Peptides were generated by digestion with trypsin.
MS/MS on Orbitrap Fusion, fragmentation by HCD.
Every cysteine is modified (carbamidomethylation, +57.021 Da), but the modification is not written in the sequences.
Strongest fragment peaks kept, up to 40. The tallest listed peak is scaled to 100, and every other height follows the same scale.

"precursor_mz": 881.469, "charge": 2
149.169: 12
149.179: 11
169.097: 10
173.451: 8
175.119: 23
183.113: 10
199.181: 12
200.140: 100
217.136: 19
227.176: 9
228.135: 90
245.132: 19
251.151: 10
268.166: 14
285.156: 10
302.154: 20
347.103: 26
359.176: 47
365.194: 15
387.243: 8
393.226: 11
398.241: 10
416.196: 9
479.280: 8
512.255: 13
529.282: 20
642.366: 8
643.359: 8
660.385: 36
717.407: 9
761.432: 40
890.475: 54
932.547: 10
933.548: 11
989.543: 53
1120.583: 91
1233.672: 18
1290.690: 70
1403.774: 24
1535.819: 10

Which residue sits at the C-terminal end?
It is arginine (R).

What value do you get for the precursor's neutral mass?
Neutral mass: 1760.923 Da; formula: (m/z − 1.00728) × 2.

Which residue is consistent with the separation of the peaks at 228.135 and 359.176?
A difference of 131.041 is observed; it matches methionine (M), residue mass 131.040.

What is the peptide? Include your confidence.
NIMLGIMVETPAVAFR (highly likely)

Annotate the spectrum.
- int PA, 169.097
- y1, 175.119
- a2, 200.140
- int IM-CO, 217.136
- b2, 228.135
- int IM, 245.132
- int PAV, 268.166
- int MLG, 302.154
- b3, 359.176
- y3, 393.226
- b5-NH3, 512.255
- b5, 529.282
- b6, 642.366
- y6-NH3, 643.359
- y6, 660.385
- y7, 761.432
- y8, 890.475
- y9, 989.543
- y10, 1120.583
- y11, 1233.672
- y12, 1290.690
- y13, 1403.774

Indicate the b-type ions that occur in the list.
b2, b3, b5 and b6.

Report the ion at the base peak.
The ion observed at m/z 200.140 is a2. It represents the first 2 residues (NI), charge 1+, minus CO.

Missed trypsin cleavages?
None.